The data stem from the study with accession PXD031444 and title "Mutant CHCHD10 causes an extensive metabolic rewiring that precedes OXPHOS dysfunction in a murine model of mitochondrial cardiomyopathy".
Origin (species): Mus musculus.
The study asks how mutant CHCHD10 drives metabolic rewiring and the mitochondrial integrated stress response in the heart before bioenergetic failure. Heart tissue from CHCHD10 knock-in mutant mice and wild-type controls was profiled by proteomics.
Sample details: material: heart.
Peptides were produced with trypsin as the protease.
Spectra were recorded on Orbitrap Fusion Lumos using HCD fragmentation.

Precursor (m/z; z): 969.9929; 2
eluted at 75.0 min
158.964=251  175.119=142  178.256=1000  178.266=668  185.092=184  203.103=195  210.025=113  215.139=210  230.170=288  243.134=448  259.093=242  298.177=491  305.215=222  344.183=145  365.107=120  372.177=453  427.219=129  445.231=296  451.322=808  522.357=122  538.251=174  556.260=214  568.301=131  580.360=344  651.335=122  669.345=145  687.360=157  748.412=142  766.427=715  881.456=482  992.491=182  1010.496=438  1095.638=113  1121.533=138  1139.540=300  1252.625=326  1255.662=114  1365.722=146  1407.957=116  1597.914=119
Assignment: TTLEELLEEDGEEK[TMTpro]
Match probability: 99%
Mods: a TMTpro tag on K14; Molecular formula: C76[13C]7H136N16[15N]2O34; Theoretical neutral mass: 1937.9642 Da; Error: +3.6 ppm; Intensity explained: 68%; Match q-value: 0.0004; Residues the ladder does not order: L3-E4, G11-E12
Marked peaks: y1 (451.322) | y2 (580.360) | y4 (766.427) | y5 (881.456) | y6 (1010.496) | y7 (1139.540) | y8 (1252.625) | y9 (1365.722) | b2 (203.103) | b4 (445.231) | b6 (687.360) | y4-H2O (748.412) | y6-H2O (992.491) | y7-H2O (1121.533) | b2-H2O (185.092) | b3-H2O (298.177) | b4-H2O (427.219) | b5-H2O (556.260) | b6-H2O (669.345) | internal TL (215.139) | internal LE (243.134) | internal EE (259.093) | internal TLE (344.183) | internal LEE (372.177) | intact tag (305.215)